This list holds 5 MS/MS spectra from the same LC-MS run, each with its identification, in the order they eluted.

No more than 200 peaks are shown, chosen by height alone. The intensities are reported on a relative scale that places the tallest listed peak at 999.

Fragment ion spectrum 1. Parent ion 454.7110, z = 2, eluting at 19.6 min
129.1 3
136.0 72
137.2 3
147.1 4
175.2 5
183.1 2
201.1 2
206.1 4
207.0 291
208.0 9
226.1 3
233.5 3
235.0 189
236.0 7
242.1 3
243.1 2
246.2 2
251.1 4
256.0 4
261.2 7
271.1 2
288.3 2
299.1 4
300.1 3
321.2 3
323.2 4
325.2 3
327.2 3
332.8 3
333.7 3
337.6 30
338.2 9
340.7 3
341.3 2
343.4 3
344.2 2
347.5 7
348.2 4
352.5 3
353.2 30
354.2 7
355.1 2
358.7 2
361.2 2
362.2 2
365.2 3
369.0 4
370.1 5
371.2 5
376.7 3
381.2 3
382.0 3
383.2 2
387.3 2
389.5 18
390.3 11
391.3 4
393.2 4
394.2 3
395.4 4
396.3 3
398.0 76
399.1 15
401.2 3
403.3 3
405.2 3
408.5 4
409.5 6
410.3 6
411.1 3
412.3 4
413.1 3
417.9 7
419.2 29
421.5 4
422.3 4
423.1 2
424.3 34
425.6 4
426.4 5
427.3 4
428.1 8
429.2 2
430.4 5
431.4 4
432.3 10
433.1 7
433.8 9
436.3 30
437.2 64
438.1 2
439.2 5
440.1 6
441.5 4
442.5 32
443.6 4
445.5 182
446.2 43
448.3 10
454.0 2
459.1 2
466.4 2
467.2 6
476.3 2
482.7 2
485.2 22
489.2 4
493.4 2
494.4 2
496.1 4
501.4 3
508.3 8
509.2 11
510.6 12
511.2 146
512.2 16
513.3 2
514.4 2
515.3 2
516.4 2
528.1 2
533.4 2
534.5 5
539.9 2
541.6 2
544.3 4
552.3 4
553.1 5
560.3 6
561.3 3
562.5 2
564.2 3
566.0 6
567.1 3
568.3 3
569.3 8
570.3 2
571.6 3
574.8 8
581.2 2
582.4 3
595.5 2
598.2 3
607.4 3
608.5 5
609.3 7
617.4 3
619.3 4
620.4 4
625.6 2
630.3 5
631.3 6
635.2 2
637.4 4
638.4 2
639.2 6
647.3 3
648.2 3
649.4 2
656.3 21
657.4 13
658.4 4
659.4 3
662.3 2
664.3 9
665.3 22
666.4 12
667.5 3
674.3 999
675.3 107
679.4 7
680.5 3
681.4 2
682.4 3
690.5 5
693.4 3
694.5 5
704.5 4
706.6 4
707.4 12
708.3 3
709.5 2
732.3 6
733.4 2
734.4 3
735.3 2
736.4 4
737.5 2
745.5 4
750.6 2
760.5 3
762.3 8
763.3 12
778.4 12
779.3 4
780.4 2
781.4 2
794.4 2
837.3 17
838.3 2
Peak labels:
* 424.3 = y3
* 511.2 = y4
* 674.3 = y5
* 337.6 = y5++
* 419.2 = y6++
* 235.0 = b2
* 398.0 = b3
* 485.2 = b4
* 656.3 = y5-H2O
* 207.0 = a2
* 445.5 = p-H2O++
* 136.0 = immonium Y
* 399.1 = b3 M+1
* 512.2 = y4 M+1
* 675.3 = y5 M+1
Peptide call: AYYSYNK (prob. 99%)

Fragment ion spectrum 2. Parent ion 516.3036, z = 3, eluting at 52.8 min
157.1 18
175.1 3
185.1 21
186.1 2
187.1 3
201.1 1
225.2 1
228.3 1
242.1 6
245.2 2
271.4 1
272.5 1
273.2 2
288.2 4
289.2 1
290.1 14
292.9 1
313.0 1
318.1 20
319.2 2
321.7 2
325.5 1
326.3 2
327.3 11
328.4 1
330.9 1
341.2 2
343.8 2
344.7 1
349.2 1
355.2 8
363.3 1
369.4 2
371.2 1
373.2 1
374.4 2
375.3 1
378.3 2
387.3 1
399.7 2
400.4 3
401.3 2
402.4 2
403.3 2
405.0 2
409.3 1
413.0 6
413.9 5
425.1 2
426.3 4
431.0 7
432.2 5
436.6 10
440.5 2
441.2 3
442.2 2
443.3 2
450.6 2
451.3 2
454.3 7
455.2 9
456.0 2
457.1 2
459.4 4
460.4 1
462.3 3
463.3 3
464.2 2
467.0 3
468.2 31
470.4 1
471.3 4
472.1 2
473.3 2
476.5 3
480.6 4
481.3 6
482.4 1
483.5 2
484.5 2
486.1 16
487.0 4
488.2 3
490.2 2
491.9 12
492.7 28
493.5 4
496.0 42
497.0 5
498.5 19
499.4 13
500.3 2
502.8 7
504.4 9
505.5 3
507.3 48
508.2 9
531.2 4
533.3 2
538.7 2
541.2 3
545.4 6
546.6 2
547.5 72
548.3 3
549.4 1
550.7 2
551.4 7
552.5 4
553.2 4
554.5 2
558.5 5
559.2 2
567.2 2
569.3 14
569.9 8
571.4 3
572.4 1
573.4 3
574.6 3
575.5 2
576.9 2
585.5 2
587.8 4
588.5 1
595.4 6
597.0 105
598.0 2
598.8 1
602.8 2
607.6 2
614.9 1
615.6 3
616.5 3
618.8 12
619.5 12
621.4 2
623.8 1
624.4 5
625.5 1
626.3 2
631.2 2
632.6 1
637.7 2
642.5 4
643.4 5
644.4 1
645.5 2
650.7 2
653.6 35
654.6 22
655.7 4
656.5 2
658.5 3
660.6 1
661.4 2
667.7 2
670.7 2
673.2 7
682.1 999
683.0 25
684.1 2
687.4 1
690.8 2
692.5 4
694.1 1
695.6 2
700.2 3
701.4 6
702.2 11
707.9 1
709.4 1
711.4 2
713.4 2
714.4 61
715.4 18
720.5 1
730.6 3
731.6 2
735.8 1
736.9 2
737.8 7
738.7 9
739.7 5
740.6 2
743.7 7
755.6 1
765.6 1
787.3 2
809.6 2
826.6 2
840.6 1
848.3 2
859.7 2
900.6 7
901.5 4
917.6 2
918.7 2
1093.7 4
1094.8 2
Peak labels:
* 547.5 = y9++
* 597.0 = y10++
* 653.6 = y11++
* 682.1 = y12++
* 492.7 = y13+++
* 185.1 = b2
Peptide call: ALGIVPHEDTLLLR (prob. 90%)

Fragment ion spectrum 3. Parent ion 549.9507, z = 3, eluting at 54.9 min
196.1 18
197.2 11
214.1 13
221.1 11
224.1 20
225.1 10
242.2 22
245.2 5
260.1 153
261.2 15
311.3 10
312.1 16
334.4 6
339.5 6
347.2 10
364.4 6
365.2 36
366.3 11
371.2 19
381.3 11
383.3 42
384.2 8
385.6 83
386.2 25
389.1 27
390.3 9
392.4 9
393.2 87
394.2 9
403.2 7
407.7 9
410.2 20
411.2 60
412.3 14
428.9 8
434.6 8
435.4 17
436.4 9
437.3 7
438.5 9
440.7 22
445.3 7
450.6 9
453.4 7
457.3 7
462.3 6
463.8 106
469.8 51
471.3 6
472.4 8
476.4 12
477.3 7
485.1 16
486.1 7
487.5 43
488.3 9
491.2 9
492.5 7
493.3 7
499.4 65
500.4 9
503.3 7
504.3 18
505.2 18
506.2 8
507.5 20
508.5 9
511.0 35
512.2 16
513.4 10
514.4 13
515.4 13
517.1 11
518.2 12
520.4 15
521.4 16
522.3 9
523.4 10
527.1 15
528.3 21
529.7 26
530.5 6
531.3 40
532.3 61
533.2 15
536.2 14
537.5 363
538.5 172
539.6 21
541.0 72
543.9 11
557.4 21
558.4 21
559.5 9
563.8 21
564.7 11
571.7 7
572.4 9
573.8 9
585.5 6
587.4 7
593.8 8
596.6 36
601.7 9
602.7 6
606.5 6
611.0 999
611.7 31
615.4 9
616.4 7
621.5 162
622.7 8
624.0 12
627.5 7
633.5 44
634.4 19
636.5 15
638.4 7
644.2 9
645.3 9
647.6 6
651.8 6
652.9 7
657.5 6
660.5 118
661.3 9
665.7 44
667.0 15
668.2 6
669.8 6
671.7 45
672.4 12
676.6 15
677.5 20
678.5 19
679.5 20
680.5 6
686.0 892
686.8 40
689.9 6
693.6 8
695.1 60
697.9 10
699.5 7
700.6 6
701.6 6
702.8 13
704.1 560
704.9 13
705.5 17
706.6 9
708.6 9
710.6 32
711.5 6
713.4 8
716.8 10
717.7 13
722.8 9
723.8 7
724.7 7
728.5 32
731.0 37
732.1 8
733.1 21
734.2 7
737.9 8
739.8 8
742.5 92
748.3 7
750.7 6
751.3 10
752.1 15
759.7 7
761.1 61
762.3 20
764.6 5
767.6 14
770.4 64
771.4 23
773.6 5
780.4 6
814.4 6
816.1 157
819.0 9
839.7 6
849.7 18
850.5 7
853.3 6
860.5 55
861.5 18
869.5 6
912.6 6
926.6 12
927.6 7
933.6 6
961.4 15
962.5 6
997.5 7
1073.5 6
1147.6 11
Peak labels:
* 260.1 = y2
* 389.1 = y3
* 633.5 = y5
* 770.4 = y6
* 385.6 = y6++
* 463.8 = y8++
* 537.5 = y9++
* 611.0 = y10++
* 660.5 = y11++
* 704.1 = y12++
* 411.2 = b4-NH3
* 557.4 = b5-H2O
* 860.5 = b8-H2O
* 621.5 = b11-H2O++
* 686.0 = b12-H2O++
* 742.5 = b13-H2O++
* 390.3 = y3 M+1
* 412.3 = b4-NH3 M+1
* 634.4 = y5 M+1
* 771.4 = y6 M+1
* 861.5 = b8-H2O M+1
Peptide call: QLSVFFGVHEDEIK (prob. 99%)

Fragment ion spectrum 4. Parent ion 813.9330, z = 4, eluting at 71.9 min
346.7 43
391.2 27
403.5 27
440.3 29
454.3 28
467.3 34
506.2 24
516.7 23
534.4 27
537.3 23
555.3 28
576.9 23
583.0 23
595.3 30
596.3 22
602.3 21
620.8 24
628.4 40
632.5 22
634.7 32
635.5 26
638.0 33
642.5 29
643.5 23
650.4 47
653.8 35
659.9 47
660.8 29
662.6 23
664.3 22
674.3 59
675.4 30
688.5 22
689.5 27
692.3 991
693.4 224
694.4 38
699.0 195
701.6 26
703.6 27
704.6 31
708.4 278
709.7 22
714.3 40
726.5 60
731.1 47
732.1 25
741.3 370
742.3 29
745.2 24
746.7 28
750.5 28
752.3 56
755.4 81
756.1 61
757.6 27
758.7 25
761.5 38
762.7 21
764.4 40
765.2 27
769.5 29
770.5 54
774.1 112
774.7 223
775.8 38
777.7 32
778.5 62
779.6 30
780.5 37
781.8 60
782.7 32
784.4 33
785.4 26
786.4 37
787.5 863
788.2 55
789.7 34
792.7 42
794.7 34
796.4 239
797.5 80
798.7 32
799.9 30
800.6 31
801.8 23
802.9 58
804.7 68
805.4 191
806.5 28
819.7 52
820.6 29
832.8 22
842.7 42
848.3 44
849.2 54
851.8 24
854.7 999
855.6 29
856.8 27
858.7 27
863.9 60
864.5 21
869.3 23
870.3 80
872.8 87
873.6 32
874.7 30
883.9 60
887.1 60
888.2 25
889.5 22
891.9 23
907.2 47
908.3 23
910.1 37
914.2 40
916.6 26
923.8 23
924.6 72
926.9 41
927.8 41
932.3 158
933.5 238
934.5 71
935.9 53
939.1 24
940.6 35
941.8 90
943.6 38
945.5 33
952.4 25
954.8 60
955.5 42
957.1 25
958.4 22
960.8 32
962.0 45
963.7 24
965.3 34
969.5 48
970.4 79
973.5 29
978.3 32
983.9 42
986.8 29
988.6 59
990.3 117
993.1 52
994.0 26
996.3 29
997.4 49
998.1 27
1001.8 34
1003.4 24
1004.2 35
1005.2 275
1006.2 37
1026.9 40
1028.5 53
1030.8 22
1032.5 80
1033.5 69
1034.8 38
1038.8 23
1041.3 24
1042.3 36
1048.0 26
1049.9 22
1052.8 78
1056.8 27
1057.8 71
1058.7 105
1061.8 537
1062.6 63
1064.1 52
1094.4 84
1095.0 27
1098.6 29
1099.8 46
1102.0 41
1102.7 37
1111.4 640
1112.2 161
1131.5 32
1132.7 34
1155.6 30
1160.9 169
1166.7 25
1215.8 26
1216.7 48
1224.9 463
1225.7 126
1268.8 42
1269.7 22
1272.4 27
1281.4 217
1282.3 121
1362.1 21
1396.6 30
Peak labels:
* 595.3 = y5
* 692.3 = y6
* 805.4 = y7
* 933.5 = y8
* 1032.5 = y9
* 872.8 = y16++
* 945.5 = b8
* 1268.8 = b11
* 699.0 = b12++
* 755.4 = b13++
* 1005.2 = b18++
* 1061.8 = b19++
* 1111.4 = b20++
* 1160.9 = b21++
* 1224.9 = b22++
* 1281.4 = b23++
* 787.5 = y7-H2O
* 932.3 = b17-H2O++
* 693.4 = y6 M+1
* 806.5 = y7 M+1
* 934.5 = y8 M+1
* 1269.7 = b11 M+1
Peptide call: IDQFGVREPLIQIQGADQIVVQLPGM(ox)TDR (prob. 98%)

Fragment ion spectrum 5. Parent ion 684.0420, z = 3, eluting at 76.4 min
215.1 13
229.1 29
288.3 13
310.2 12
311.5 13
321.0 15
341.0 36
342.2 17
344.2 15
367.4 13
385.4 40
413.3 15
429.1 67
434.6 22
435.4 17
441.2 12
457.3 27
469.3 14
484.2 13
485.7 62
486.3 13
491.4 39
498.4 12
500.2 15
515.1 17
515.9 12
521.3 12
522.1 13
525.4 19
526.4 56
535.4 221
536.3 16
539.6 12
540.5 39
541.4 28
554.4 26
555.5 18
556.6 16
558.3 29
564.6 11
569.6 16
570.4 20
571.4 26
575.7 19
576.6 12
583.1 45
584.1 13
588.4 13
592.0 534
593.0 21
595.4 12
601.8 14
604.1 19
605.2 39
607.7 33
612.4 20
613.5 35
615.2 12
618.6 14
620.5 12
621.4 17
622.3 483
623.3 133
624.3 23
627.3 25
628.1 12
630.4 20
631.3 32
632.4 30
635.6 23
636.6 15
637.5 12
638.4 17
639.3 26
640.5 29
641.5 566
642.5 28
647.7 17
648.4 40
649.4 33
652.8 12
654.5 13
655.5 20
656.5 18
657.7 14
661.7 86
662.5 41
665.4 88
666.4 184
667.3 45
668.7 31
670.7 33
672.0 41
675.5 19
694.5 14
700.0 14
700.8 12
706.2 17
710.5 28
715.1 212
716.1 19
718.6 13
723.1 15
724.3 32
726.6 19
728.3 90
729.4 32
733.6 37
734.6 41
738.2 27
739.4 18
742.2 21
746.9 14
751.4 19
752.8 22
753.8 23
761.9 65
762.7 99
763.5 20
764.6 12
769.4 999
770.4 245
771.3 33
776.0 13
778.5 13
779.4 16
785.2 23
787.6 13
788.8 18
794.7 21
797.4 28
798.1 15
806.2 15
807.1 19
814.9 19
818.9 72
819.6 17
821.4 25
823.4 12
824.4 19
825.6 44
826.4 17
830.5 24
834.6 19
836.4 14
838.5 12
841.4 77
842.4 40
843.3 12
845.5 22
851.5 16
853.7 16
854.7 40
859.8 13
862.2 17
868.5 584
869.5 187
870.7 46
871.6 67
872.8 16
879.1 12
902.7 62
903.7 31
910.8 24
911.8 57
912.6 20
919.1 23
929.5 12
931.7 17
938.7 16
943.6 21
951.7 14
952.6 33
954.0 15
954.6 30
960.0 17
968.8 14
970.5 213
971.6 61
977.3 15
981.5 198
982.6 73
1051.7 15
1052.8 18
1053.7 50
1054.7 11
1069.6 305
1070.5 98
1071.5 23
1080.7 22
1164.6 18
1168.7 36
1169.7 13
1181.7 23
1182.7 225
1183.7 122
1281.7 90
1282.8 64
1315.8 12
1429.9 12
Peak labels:
* 622.3 = y5
* 769.4 = y6
* 868.5 = y7
* 981.5 = y8
* 1080.7 = y9
* 661.7 = y11++
* 229.1 = b2
* 457.3 = b4
* 558.3 = b5
* 728.3 = b7
* 841.4 = b8
* 970.5 = b9
* 1069.6 = b10
* 535.4 = b10++
* 1182.7 = b11
* 592.0 = b11++
* 1281.7 = b12
* 641.5 = b12++
* 715.1 = b13++
* 623.3 = y5 M+1
* 729.4 = b7 M+1
* 770.4 = y6 M+1
* 842.4 = b8 M+1
* 869.5 = y7 M+1
* 971.6 = b9 M+1
* 982.6 = y8 M+1
* 1070.5 = b10 M+1
* 1183.7 = b11 M+1
* 1282.8 = b12 M+1
Peptide call: VEDLTGLLEVLVFPNTYK (prob. 99%)

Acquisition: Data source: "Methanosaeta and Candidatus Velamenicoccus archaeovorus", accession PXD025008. Metaproteomics of a methanogenic limonene-degrading enrichment culture containing Methanosaeta and the Omnitrophica (OP3) epibiont Candidatus Velamenicoccus archaeovorus, to study its predatory metabolism. Two replicate cultures were split by differential centrifugation into three cell fractions (10kS cells, 100S aggregates, 100S cells), each separated by SDS-PAGE into 10 gel slices. Sample details: run type: fraction series; organism: Methanosaeta and Candidatus Velamenicoccus archaeovorus (enrichment culture); material: cells; medium: methanogenic medium with limonene as carbon source; extract: 10 000 S pellet (10kS cells); fraction: gel slice 02. The digesting enzyme was trypsin. Run on LTQ Orbitrap Velos, fragmented with CID. Fragment m/z values are accurate only to about 0.5.